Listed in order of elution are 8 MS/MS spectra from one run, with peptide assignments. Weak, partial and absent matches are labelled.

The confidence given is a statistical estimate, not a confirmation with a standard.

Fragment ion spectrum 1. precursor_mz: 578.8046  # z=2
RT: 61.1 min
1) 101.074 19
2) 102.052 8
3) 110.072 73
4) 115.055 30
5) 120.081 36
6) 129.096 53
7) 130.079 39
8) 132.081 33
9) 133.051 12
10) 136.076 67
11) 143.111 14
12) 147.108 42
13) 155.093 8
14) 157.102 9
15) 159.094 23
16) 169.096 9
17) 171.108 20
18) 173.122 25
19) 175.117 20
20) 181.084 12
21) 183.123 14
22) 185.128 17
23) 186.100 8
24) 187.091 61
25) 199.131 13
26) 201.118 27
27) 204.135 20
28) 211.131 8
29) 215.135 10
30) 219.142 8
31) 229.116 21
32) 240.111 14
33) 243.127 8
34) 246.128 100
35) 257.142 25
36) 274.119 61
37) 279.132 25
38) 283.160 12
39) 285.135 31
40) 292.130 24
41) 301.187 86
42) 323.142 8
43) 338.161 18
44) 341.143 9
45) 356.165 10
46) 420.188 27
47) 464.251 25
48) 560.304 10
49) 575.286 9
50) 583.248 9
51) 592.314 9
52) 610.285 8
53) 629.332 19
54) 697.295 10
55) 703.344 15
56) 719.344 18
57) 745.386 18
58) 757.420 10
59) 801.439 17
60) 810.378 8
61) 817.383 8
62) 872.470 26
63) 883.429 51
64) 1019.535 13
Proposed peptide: HFAPDELTVK, uncertain, 60%
Fragment annotation:
1) 101.074 19 <unknown>
2) 102.052 8 <unknown>
3) 110.072 73 <immonium H>
4) 115.055 30 <unknown>
5) 120.081 36 <immonium F>
6) 129.096 53 <unknown>
7) 130.079 39 <unknown>
8) 132.081 33 <unknown>
9) 133.051 12 <unknown>
10) 136.076 67 <unknown>
11) 143.111 14 <unknown>
12) 147.108 42 <unknown>
13) 155.093 8 <unknown>
14) 157.102 9 <unknown>
15) 159.094 23 <unknown>
16) 169.096 9 <unknown>
17) 171.108 20 <unknown>
18) 173.122 25 <unknown>
19) 175.117 20 <unknown>
20) 181.084 12 <unknown>
21) 183.123 14 <unknown>
22) 185.128 17 <unknown>
23) 186.100 8 <unknown>
24) 187.091 61 <unknown>
25) 199.131 13 <unknown>
26) 201.118 27 <unknown>
27) 204.135 20 <unknown>
28) 211.131 8 <unknown>
29) 215.135 10 <unknown>
30) 219.142 8 <unknown>
31) 229.116 21 <unknown>
32) 240.111 14 <unknown>
33) 243.127 8 <unknown>
34) 246.128 100 <unknown>
35) 257.142 25 <a_2>
36) 274.119 61 <unknown>
37) 279.132 25 <unknown>
38) 283.160 12 <unknown>
39) 285.135 31 <b_2>
40) 292.130 24 <unknown>
41) 301.187 86 <unknown>
42) 323.142 8 <unknown>
43) 338.161 18 <b_3-H2O>
44) 341.143 9 <unknown>
45) 356.165 10 <b_3>
46) 420.188 27 <unknown>
47) 464.251 25 <unknown>
48) 560.304 10 <unknown>
49) 575.286 9 <unknown>
50) 583.248 9 <unknown>
51) 592.314 9 <unknown>
52) 610.285 8 <unknown>
53) 629.332 19 <unknown>
54) 697.295 10 <b_6>
55) 703.344 15 <unknown>
56) 719.344 18 <unknown>
57) 745.386 18 <unknown>
58) 757.420 10 <unknown>
59) 801.439 17 <y_7>
60) 810.378 8 <b_7>
61) 817.383 8 <unknown>
62) 872.470 26 <y_8>
63) 883.429 51 <unknown>
64) 1019.535 13 <y_9>

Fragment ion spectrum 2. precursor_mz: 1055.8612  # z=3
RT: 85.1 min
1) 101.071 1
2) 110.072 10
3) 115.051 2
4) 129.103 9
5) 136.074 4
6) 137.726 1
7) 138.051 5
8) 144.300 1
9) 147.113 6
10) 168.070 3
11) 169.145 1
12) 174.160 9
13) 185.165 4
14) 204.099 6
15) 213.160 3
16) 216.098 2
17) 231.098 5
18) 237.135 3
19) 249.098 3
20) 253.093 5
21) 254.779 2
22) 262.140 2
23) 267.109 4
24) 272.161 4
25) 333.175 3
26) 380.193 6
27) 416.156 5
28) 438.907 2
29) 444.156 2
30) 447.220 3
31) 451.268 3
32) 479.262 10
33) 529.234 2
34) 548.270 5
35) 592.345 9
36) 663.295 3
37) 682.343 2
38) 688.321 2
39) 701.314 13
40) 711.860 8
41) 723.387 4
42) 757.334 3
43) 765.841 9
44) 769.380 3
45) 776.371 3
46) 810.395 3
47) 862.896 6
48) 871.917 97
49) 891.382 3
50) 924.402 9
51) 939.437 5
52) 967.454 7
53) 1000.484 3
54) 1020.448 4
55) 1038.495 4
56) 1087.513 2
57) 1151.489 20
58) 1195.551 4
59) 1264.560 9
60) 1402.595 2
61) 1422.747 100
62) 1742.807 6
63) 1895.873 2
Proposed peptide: no confident match

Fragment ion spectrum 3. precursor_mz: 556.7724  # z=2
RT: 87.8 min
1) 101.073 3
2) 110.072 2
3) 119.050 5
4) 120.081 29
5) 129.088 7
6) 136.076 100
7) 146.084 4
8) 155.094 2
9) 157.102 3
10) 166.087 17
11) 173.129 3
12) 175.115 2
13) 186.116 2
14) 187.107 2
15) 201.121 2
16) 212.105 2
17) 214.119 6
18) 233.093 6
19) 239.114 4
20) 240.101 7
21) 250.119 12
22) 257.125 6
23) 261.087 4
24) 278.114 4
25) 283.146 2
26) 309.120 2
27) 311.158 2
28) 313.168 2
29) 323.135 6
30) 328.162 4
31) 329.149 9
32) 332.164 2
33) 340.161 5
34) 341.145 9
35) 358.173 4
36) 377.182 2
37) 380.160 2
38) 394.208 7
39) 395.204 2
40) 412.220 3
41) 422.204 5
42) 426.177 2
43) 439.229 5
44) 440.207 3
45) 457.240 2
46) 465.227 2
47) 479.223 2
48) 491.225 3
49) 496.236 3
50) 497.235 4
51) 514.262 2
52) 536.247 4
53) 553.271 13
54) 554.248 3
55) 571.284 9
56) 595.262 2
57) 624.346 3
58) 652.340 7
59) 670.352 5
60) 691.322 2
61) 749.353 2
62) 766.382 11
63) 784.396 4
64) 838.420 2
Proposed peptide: QQTVGGVNYF, secure, 99%
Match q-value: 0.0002
Species: Homo sapiens
Cleavage: one end was not made by the enzyme
Fragment annotation:
1) 101.073 3 <unknown>
2) 110.072 2 <unknown>
3) 119.050 5 <unknown>
4) 120.081 29 <immonium F>
5) 129.088 7 <unknown>
6) 136.076 100 <immonium Y>
7) 146.084 4 <unknown>
8) 155.094 2 <unknown>
9) 157.102 3 <unknown>
10) 166.087 17 <y_1>
11) 173.129 3 <unknown>
12) 175.115 2 <unknown>
13) 186.116 2 <unknown>
14) 187.107 2 <unknown>
15) 201.121 2 <unknown>
16) 212.105 2 <unknown>
17) 214.119 6 <int VN>
18) 233.093 6 <unknown>
19) 239.114 4 <b_2-H2O>
20) 240.101 7 <b_2-NH3>
21) 250.119 12 <int NY-CO>
22) 257.125 6 <b_2>
23) 261.087 4 <unknown>
24) 278.114 4 <int NY>
25) 283.146 2 <unknown>
26) 309.120 2 <unknown>
27) 311.158 2 <unknown>
28) 313.168 2 <unknown>
29) 323.135 6 <unknown>
30) 328.162 4 <int GGVN>
31) 329.149 9 <y_2>
32) 332.164 2 <unknown>
33) 340.161 5 <b_3-H2O>
34) 341.145 9 <b_3-NH3>
35) 358.173 4 <b_3>
36) 377.182 2 <int VNY>
37) 380.160 2 <unknown>
38) 394.208 7 <unknown>
39) 395.204 2 <unknown>
40) 412.220 3 <unknown>
41) 422.204 5 <unknown>
42) 426.177 2 <unknown>
43) 439.229 5 <b_4-H2O>
44) 440.207 3 <unknown>
45) 457.240 2 <b_4>
46) 465.227 2 <unknown>
47) 479.223 2 <unknown>
48) 491.225 3 <unknown>
49) 496.236 3 <unknown>
50) 497.235 4 <b_5-NH3>
51) 514.262 2 <b_5>
52) 536.247 4 <unknown>
53) 553.271 13 <b_6-H2O>
54) 554.248 3 <unknown>
55) 571.284 9 <b_6>
56) 595.262 2 <unknown>
57) 624.346 3 <unknown>
58) 652.340 7 <b_7-H2O>
59) 670.352 5 <b_7>
60) 691.322 2 <unknown>
61) 749.353 2 <unknown>
62) 766.382 11 <b_8-H2O>
63) 784.396 4 <b_8>
64) 838.420 2 <unknown>

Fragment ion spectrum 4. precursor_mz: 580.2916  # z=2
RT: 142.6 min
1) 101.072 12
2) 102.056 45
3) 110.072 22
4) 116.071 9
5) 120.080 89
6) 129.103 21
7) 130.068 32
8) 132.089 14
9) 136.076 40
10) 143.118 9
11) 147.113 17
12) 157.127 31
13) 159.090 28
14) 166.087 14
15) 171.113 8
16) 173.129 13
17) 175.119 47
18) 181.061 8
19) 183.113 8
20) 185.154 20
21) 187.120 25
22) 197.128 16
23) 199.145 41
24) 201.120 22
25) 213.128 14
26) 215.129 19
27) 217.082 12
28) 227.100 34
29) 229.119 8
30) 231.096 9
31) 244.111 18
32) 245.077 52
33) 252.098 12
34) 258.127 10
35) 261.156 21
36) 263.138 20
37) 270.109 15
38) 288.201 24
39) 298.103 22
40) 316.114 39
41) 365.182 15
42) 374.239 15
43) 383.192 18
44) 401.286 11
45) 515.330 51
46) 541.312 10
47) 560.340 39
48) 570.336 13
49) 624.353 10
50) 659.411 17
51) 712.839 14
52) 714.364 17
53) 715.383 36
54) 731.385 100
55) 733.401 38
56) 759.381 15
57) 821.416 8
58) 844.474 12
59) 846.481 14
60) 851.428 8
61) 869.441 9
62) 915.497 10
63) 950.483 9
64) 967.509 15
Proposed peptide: DEALREAMPK, outside chance, 30%
Fragment annotation:
1) 101.072 12 <unknown>
2) 102.056 45 <immonium E>
3) 110.072 22 <unknown>
4) 116.071 9 <unknown>
5) 120.080 89 <unknown>
6) 129.103 21 <y_1-H2O>
7) 130.068 32 <unknown>
8) 132.089 14 <unknown>
9) 136.076 40 <unknown>
10) 143.118 9 <unknown>
11) 147.113 17 <y_1>
12) 157.127 31 <unknown>
13) 159.090 28 <unknown>
14) 166.087 14 <unknown>
15) 171.113 8 <unknown>
16) 173.129 13 <unknown>
17) 175.119 47 <unknown>
18) 181.061 8 <unknown>
19) 183.113 8 <unknown>
20) 185.154 20 <unknown>
21) 187.120 25 <unknown>
22) 197.128 16 <unknown>
23) 199.145 41 <unknown>
24) 201.120 22 <unknown>
25) 213.128 14 <unknown>
26) 215.129 19 <unknown>
27) 217.082 12 <a_2>
28) 227.100 34 <unknown>
29) 229.119 8 <unknown>
30) 231.096 9 <unknown>
31) 244.111 18 <unknown>
32) 245.077 52 <b_2>
33) 252.098 12 <unknown>
34) 258.127 10 <unknown>
35) 261.156 21 <unknown>
36) 263.138 20 <unknown>
37) 270.109 15 <unknown>
38) 288.201 24 <unknown>
39) 298.103 22 <b_3-H2O>
40) 316.114 39 <b_3>
41) 365.182 15 <unknown>
42) 374.239 15 <unknown>
43) 383.192 18 <unknown>
44) 401.286 11 <unknown>
45) 515.330 51 <unknown>
46) 541.312 10 <unknown>
47) 560.340 39 <unknown>
48) 570.336 13 <unknown>
49) 624.353 10 <unknown>
50) 659.411 17 <unknown>
51) 712.839 14 <unknown>
52) 714.364 17 <y_6-NH3>
53) 715.383 36 <unknown>
54) 731.385 100 <y_6>
55) 733.401 38 <unknown>
56) 759.381 15 <unknown>
57) 821.416 8 <unknown>
58) 844.474 12 <y_7>
59) 846.481 14 <unknown>
60) 851.428 8 <unknown>
61) 869.441 9 <unknown>
62) 915.497 10 <unknown>
63) 950.483 9 <unknown>
64) 967.509 15 <unknown>

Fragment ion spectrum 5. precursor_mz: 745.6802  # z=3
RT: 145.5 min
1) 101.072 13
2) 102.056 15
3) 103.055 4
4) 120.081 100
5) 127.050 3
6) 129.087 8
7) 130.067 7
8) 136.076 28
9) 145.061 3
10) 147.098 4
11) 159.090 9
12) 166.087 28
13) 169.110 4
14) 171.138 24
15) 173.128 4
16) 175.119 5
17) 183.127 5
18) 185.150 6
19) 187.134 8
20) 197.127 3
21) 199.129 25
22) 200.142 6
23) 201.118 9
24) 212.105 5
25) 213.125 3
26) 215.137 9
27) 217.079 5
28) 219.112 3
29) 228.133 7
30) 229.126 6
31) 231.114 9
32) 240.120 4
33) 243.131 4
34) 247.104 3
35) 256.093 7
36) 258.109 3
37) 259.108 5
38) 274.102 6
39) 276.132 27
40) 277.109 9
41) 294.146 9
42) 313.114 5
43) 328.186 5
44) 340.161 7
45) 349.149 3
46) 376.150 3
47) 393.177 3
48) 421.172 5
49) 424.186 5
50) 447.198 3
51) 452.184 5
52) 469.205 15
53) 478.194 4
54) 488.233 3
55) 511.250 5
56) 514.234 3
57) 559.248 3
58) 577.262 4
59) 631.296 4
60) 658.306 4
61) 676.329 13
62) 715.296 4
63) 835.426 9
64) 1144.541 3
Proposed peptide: VVESNFPNQEYTLGSEFQF, probable, 85%
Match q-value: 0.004
Species: Homo sapiens
Cleavage: one end was not made by the enzyme
Fragment annotation:
1) 101.072 13 <immonium Q>
2) 102.056 15 <immonium E>
3) 103.055 4 <unknown>
4) 120.081 100 <immonium F>
5) 127.050 3 <unknown>
6) 129.087 8 <unknown>
7) 130.067 7 <unknown>
8) 136.076 28 <immonium Y>
9) 145.061 3 <unknown>
10) 147.098 4 <unknown>
11) 159.090 9 <unknown>
12) 166.087 28 <y_1>
13) 169.110 4 <unknown>
14) 171.138 24 <unknown>
15) 173.128 4 <unknown>
16) 175.119 5 <unknown>
17) 183.127 5 <unknown>
18) 185.150 6 <unknown>
19) 187.134 8 <unknown>
20) 197.127 3 <unknown>
21) 199.129 25 <unknown>
22) 200.142 6 <unknown>
23) 201.118 9 <unknown>
24) 212.105 5 <unknown>
25) 213.125 3 <unknown>
26) 215.137 9 <unknown>
27) 217.079 5 <unknown>
28) 219.112 3 <unknown>
29) 228.133 7 <unknown>
30) 229.126 6 <unknown>
31) 231.114 9 <unknown>
32) 240.120 4 <unknown>
33) 243.131 4 <unknown>
34) 247.104 3 <unknown>
35) 256.093 7 <int GSE-H2O>
36) 258.109 3 <unknown>
37) 259.108 5 <unknown>
38) 274.102 6 <int GSE>
39) 276.132 27 <y_2-H2O>
40) 277.109 9 <unknown>
41) 294.146 9 <y_2>
42) 313.114 5 <unknown>
43) 328.186 5 <b_3>
44) 340.161 7 <int PNQ>
45) 349.149 3 <int SNF>
46) 376.150 3 <unknown>
47) 393.177 3 <unknown>
48) 421.172 5 <int QEY>
49) 424.186 5 <y_3-NH3>
50) 447.198 3 <unknown>
51) 452.184 5 <unknown>
52) 469.205 15 <int PNQE>
53) 478.194 4 <int ESNF>
54) 488.233 3 <unknown>
55) 511.250 5 <b_5-H2O>
56) 514.234 3 <unknown>
57) 559.248 3 <unknown>
58) 577.262 4 <unknown>
59) 631.296 4 <unknown>
60) 658.306 4 <unknown>
61) 676.329 13 <b_6>
62) 715.296 4 <unknown>
63) 835.426 9 <unknown>
64) 1144.541 3 <b_10>

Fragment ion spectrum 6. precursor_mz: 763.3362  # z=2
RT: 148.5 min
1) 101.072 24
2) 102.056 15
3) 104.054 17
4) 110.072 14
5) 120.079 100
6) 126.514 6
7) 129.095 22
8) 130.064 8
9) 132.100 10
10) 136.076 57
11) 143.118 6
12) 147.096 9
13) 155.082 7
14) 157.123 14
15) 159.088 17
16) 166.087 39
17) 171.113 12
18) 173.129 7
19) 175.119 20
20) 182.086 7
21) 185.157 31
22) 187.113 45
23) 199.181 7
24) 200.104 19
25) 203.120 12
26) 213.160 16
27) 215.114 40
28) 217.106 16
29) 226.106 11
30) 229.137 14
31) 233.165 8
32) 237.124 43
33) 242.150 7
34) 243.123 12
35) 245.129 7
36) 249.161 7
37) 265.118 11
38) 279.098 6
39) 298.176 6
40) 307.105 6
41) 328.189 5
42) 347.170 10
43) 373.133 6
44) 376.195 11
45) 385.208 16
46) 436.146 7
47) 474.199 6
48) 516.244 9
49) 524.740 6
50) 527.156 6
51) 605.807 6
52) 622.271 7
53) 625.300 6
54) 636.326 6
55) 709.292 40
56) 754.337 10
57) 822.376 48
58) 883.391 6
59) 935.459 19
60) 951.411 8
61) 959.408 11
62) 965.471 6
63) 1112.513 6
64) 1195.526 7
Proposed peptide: DVLGMAQDEMAQAF, probable, 85%
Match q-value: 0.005
Species: Homo sapiens
Cleavage: one end was not made by the enzyme
Fragment annotation:
1) 101.072 24 <immonium Q>
2) 102.056 15 <immonium E>
3) 104.054 17 <immonium M>
4) 110.072 14 <unknown>
5) 120.079 100 <immonium F>
6) 126.514 6 <unknown>
7) 129.095 22 <unknown>
8) 130.064 8 <unknown>
9) 132.100 10 <unknown>
10) 136.076 57 <unknown>
11) 143.118 6 <unknown>
12) 147.096 9 <unknown>
13) 155.082 7 <unknown>
14) 157.123 14 <unknown>
15) 159.088 17 <unknown>
16) 166.087 39 <y_1>
17) 171.113 12 <unknown>
18) 173.129 7 <unknown>
19) 175.119 20 <unknown>
20) 182.086 7 <unknown>
21) 185.157 31 <unknown>
22) 187.113 45 <unknown>
23) 199.181 7 <unknown>
24) 200.104 19 <unknown>
25) 203.120 12 <unknown>
26) 213.160 16 <unknown>
27) 215.114 40 <unknown>
28) 217.106 16 <unknown>
29) 226.106 11 <unknown>
30) 229.137 14 <unknown>
31) 233.165 8 <unknown>
32) 237.124 43 <y_2>
33) 242.150 7 <unknown>
34) 243.123 12 <unknown>
35) 245.129 7 <unknown>
36) 249.161 7 <unknown>
37) 265.118 11 <unknown>
38) 279.098 6 <unknown>
39) 298.176 6 <unknown>
40) 307.105 6 <unknown>
41) 328.189 5 <b_3>
42) 347.170 10 <y_3-H2O>
43) 373.133 6 <int QDE>
44) 376.195 11 <unknown>
45) 385.208 16 <b_4>
46) 436.146 7 <unknown>
47) 474.199 6 <unknown>
48) 516.244 9 <b_5>
49) 524.740 6 <unknown>
50) 527.156 6 <unknown>
51) 605.807 6 <unknown>
52) 622.271 7 <unknown>
53) 625.300 6 <unknown>
54) 636.326 6 <unknown>
55) 709.292 40 <unknown>
56) 754.337 10 <prec-H2O²⁺>
57) 822.376 48 <unknown>
58) 883.391 6 <unknown>
59) 935.459 19 <unknown>
60) 951.411 8 <unknown>
61) 959.408 11 <b_9>
62) 965.471 6 <unknown>
63) 1112.513 6 <unknown>
64) 1195.526 7 <unknown>

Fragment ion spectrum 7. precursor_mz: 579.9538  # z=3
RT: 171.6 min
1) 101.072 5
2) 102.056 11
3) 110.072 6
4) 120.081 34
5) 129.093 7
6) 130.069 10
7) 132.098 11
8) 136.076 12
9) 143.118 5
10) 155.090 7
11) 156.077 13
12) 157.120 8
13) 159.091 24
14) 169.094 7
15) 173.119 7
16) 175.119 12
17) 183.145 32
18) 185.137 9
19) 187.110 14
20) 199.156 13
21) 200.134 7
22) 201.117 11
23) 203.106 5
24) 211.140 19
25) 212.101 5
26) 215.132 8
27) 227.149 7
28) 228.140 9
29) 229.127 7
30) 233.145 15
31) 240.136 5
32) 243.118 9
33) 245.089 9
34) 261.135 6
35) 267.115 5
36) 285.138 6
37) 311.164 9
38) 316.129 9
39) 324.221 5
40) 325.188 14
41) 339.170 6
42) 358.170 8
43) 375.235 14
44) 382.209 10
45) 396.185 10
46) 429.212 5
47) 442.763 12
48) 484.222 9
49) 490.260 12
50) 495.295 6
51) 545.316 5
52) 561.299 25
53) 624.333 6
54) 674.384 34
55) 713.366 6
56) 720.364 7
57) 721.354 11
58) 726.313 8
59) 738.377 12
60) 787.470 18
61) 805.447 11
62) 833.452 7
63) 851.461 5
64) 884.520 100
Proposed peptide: EDLIWELLNQAQEH, outside chance, 35%
Fragment annotation:
1) 101.072 5 <immonium Q>
2) 102.056 11 <a_1>
3) 110.072 6 <immonium H>
4) 120.081 34 <unknown>
5) 129.093 7 <unknown>
6) 130.069 10 <unknown>
7) 132.098 11 <unknown>
8) 136.076 12 <unknown>
9) 143.118 5 <unknown>
10) 155.090 7 <unknown>
11) 156.077 13 <y_1>
12) 157.120 8 <unknown>
13) 159.091 24 <immonium W>
14) 169.094 7 <unknown>
15) 173.119 7 <unknown>
16) 175.119 12 <unknown>
17) 183.145 32 <unknown>
18) 185.137 9 <unknown>
19) 187.110 14 <unknown>
20) 199.156 13 <unknown>
21) 200.134 7 <unknown>
22) 201.117 11 <unknown>
23) 203.106 5 <unknown>
24) 211.140 19 <unknown>
25) 212.101 5 <unknown>
26) 215.132 8 <unknown>
27) 227.149 7 <unknown>
28) 228.140 9 <unknown>
29) 229.127 7 <unknown>
30) 233.145 15 <unknown>
31) 240.136 5 <unknown>
32) 243.118 9 <unknown>
33) 245.089 9 <unknown>
34) 261.135 6 <unknown>
35) 267.115 5 <unknown>
36) 285.138 6 <unknown>
37) 311.164 9 <unknown>
38) 316.129 9 <unknown>
39) 324.221 5 <unknown>
40) 325.188 14 <unknown>
41) 339.170 6 <unknown>
42) 358.170 8 <unknown>
43) 375.235 14 <unknown>
44) 382.209 10 <unknown>
45) 396.185 10 <unknown>
46) 429.212 5 <unknown>
47) 442.763 12 <unknown>
48) 484.222 9 <y_4>
49) 490.260 12 <unknown>
50) 495.295 6 <unknown>
51) 545.316 5 <unknown>
52) 561.299 25 <unknown>
53) 624.333 6 <unknown>
54) 674.384 34 <unknown>
55) 713.366 6 <unknown>
56) 720.364 7 <unknown>
57) 721.354 11 <unknown>
58) 726.313 8 <y_6>
59) 738.377 12 <y_12-H2O²⁺>
60) 787.470 18 <unknown>
61) 805.447 11 <unknown>
62) 833.452 7 <unknown>
63) 851.461 5 <unknown>
64) 884.520 100 <unknown>

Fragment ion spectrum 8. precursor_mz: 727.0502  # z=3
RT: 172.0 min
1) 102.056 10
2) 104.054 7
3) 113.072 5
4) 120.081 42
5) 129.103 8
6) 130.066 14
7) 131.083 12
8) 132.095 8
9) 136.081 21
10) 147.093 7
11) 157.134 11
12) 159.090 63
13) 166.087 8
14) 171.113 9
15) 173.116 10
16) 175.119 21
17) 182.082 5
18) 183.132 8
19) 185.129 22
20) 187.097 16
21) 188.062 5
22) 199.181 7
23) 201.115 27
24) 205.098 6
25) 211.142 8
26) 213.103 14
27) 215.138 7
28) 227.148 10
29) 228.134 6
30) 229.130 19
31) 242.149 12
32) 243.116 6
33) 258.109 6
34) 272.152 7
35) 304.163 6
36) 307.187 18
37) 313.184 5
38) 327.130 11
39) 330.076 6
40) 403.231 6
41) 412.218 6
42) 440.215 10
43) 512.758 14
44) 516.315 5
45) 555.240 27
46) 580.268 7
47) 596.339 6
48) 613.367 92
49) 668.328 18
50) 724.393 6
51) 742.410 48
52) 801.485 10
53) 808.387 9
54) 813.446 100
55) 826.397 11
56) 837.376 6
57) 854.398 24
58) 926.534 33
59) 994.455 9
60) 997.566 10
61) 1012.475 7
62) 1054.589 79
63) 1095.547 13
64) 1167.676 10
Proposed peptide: GTPDNIDIWIGAIAEPLVER, secure, 99%
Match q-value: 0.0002
Species: Homo sapiens
Cleavage: one end was not made by the enzyme
Fragment annotation:
1) 102.056 10 <immonium E>
2) 104.054 7 <unknown>
3) 113.072 5 <unknown>
4) 120.081 42 <unknown>
5) 129.103 8 <unknown>
6) 130.066 14 <unknown>
7) 131.083 12 <a_2>
8) 132.095 8 <unknown>
9) 136.081 21 <unknown>
10) 147.093 7 <unknown>
11) 157.134 11 <int AI-CO>
12) 159.090 63 <immonium W>
13) 166.087 8 <unknown>
14) 171.113 9 <int IG>
15) 173.116 10 <unknown>
16) 175.119 21 <y_1>
17) 182.082 5 <unknown>
18) 183.132 8 <unknown>
19) 185.129 22 <int AI>
20) 187.097 16 <unknown>
21) 188.062 5 <unknown>
22) 199.181 7 <unknown>
23) 201.115 27 <unknown>
24) 205.098 6 <unknown>
25) 211.142 8 <int PL>
26) 213.103 14 <unknown>
27) 215.138 7 <unknown>
28) 227.148 10 <unknown>
29) 228.134 6 <a_3>
30) 229.130 19 <unknown>
31) 242.149 12 <int IGA>
32) 243.116 6 <unknown>
33) 258.109 6 <unknown>
34) 272.152 7 <unknown>
35) 304.163 6 <y_2>
36) 307.187 18 <y_5²⁺>
37) 313.184 5 <unknown>
38) 327.130 11 <int PDN>
39) 330.076 6 <unknown>
40) 403.231 6 <y_3>
41) 412.218 6 <unknown>
42) 440.215 10 <int PDNI>
43) 512.758 14 <unknown>
44) 516.315 5 <y_4>
45) 555.240 27 <int PDNID>
46) 580.268 7 <b_6-H2O>
47) 596.339 6 <y_5-NH3>
48) 613.367 92 <y_5>
49) 668.328 18 <int PDNIDI>
50) 724.393 6 <unknown>
51) 742.410 48 <y_6>
52) 801.485 10 <unknown>
53) 808.387 9 <b_8-H2O>
54) 813.446 100 <y_7>
55) 826.397 11 <b_8>
56) 837.376 6 <unknown>
57) 854.398 24 <unknown>
58) 926.534 33 <y_8>
59) 994.455 9 <unknown>
60) 997.566 10 <y_9>
61) 1012.475 7 <b_9>
62) 1054.589 79 <y_10>
63) 1095.547 13 <unknown>
64) 1167.676 10 <y_11>

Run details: Sample source (organism): Homo sapiens. The study asks whether the salivary proteome differs between Parkinson's disease patients and age- and sex-matched healthy controls, as a potential source of biomarkers. Saliva from 24 patients and 15 controls was analysed by label-free LC-MS/MS, and upstream regulators were predicted. Recorded for this sample: material: saliva. Proteins were subjected to digestion with trypsin. Which instrument? Q Exactive.